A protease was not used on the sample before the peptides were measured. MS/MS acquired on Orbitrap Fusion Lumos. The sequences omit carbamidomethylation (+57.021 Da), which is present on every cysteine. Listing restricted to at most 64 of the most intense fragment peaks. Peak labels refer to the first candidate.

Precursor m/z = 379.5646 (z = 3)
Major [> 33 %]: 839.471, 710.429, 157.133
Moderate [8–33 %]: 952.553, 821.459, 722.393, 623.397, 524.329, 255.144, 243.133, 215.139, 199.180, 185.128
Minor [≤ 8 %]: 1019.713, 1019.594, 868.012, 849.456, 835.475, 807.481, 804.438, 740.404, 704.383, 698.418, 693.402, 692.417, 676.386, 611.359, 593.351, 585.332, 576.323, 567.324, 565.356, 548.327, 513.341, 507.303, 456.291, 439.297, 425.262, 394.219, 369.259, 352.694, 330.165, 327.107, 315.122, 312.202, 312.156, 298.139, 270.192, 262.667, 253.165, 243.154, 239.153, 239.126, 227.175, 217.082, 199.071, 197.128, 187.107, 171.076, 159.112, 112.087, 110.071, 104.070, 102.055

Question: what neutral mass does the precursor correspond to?
1135.672 Da = 3 × (m/z − 1.00728).

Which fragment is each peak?
mz,ion
102.055,imm E
110.071,imm H
112.087,imm R-NH3
157.133,a2
159.112,int. SV-CO
185.128,b2
187.107,int. SV
199.071,int. ES-H2O
199.180,int. LL-CO
215.139,int. LE-CO
217.082,int. ES
227.175,int. LL
243.133,int. LE
255.144,y2
262.667,y4 2+
270.192,int. LR
312.156,int. LES-H2O
312.202,y5 2+
330.165,int. LES
369.259,int. VLR
394.219,y3-NH3
456.291,int. SVLR
507.303,y4-NH3
524.329,y4
623.397,y5
692.417,y6-H2O
693.402,y6-NH3
710.429,y6
821.459,y7-H2O
839.471,y7
952.553,y8
1019.594,b9

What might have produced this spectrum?
ALLESVLRHV, 99%

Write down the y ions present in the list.
y2, y4, y5, y6, y7 and y8.